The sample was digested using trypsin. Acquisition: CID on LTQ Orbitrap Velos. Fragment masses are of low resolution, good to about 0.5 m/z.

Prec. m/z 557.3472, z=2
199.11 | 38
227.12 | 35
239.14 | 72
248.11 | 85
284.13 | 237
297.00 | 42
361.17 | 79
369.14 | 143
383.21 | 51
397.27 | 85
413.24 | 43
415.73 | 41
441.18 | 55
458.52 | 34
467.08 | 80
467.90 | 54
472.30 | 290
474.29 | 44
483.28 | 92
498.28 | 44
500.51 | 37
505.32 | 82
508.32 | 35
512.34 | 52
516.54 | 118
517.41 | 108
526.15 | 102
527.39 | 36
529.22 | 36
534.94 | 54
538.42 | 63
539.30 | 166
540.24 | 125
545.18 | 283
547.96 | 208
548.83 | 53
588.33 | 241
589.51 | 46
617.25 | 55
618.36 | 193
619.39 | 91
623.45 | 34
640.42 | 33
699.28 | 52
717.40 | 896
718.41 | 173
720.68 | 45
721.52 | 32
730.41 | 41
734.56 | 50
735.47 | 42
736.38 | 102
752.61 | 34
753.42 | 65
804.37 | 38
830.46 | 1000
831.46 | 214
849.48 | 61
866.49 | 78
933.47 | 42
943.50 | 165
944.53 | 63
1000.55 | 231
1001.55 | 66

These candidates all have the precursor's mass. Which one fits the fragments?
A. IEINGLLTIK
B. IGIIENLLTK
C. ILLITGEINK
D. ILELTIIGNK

Option: B; peptide: IGIIENLLTK. b and y ion matches: 7 for A, 17 for B, 3 for C and 3 for D.

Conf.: 0.99
Labelled peaks:
248.11,y2+
361.17,y3+
474.29,y4+
588.33,y5+
717.40,y6+
830.46,y7+
415.73,y7++
943.50,y8+
472.30,y8++
1000.55,y9+
284.13,b3+
397.27,b4+
526.15,b5+
640.42,b6+
753.42,b7+
866.49,b8+
699.28,y6-H2O+
508.32,b5-H2O+
736.38,b7-NH3+
849.48,b8-NH3+
498.28,a5+
589.51,y5+ isotope
718.41,y6+ isotope
831.46,y7+ isotope
944.53,y8+ isotope
1001.55,y9+ isotope